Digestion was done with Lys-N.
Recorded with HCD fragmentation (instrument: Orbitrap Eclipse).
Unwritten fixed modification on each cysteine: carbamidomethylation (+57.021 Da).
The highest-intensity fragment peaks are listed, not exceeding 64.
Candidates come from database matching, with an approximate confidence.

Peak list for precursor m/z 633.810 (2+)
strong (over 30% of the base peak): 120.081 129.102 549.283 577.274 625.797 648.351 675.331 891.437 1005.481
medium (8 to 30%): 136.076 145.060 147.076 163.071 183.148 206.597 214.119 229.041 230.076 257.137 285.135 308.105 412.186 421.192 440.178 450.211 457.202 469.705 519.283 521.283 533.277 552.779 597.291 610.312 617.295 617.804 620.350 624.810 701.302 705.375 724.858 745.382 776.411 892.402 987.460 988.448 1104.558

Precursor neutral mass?
The calculation (m/z − 1.00728) × 2 returns 1265.605 Da.

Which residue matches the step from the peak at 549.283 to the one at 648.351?
The gap amounts to 99.068; the matching residue is valine (V) at residue mass 99.068.

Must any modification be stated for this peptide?
No modifications to list.

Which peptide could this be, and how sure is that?
KCFIVGADNVGS
Confidence: 0.99
Competing matches: none

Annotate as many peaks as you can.
1005.481 b9; 120.081 immonium F; 891.437 b8; 648.351 b5; 549.283 b4; 421.192 int(CFI); 776.411 b7; 163.071 y2; 988.448 b9-17; 705.375 b6; 145.060 y2-18; 624.810 precursor-18(2+); 230.076 int(DN); 1104.558 b10; 552.779 b10(2+); 308.105 int(CF); 987.460 b9-18; 701.302 y8-17; 214.119 int(NV)

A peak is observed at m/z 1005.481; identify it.
m/z: 1005.481 | Ion: b9 | Description: the first 9 residues (KCFIVGADN), charge 1+

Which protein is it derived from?
Putative ribosomal protein uL10-like (RPLP0P6, Q8NHW5), residues 26 to 37; number of other genes with the same peptide: 1.

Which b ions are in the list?
b4, b5, b6, b7, b8, b9 and b10.